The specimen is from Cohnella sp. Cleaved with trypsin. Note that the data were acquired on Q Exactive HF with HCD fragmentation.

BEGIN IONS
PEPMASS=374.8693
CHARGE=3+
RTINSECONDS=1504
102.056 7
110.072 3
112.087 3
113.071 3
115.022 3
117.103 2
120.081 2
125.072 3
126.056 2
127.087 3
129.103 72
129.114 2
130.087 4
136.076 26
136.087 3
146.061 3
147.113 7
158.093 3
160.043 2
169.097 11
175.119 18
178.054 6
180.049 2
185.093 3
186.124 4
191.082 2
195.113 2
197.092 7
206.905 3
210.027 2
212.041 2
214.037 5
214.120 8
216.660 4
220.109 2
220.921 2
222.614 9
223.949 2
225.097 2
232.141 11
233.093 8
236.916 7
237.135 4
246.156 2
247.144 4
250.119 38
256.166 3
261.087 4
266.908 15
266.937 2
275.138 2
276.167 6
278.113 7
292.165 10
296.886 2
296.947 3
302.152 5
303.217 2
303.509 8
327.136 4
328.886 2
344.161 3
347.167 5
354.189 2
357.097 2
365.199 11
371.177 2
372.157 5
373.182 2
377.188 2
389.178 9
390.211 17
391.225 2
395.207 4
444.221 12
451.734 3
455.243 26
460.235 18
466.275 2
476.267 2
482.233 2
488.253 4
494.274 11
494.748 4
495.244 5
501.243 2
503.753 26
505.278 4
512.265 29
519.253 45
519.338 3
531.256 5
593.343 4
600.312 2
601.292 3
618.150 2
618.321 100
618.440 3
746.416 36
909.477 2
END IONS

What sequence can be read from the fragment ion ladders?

The precursor appears at m/z 374.8693 with charge 3+; its neutral mass is 1121.586 Da.

The y-ion series, read from the C-terminus, with a start of 19.018 (water plus a proton):
y1 175.119: +156.101 = R
y2 276.167: +101.048 = T
y3 390.211: +114.044 = N
y4 519.253: +129.042 = E
y5 618.321: +99.068 = V
y6 746.416: +128.095 = K
y7 909.477: +163.061 = Y
Interval from the last y ion to the full peptide (MH+): 213.12 = perhaps G + R, or N + V (order unknown)

b series (read from the N-terminus; start 1.007, a proton):
b2 214.120: +213.113 = perhaps G + R, or N + V (order unknown)
b4 505.278: +291.158 = perhaps K + Y (order unknown)

From these steps alone: (213.113 Da)YKVENTR.

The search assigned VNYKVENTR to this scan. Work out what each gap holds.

VN weighs 213.111, for the gap of 213.113.
The peptide's calculated mass is 1121.583 Da.

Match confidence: 0.99
Annotation: 618.321 -> y_5+, 519.253 -> y_4+, 250.119 -> int(NY-CO), 746.416 -> y_6+, 512.265 -> y_8++, 503.753 -> y_8-NH3++, 455.243 -> y_7++, 136.076 -> Y immonium, 175.119 -> y_1+, 390.211 -> y_3+, 365.199 -> y_6-NH3++, 292.165 -> int(YK), 214.120 -> b_2+, 102.056 -> E immonium, 197.092 -> b_2-NH3+, 278.113 -> int(NY), 276.167 -> y_2+, 186.124 -> a_2+, 505.278 -> b_4+, 488.253 -> b_4-NH3+, 158.093 -> y_1-NH3+, 601.292 -> y_5-NH3+, 112.087 -> R-NH3 immonium, 909.477 -> y_7+, 373.182 -> y_3-NH3+, 129.114 -> R immonium, 501.243 -> y_4-H2O+, 600.312 -> y_5-H2O+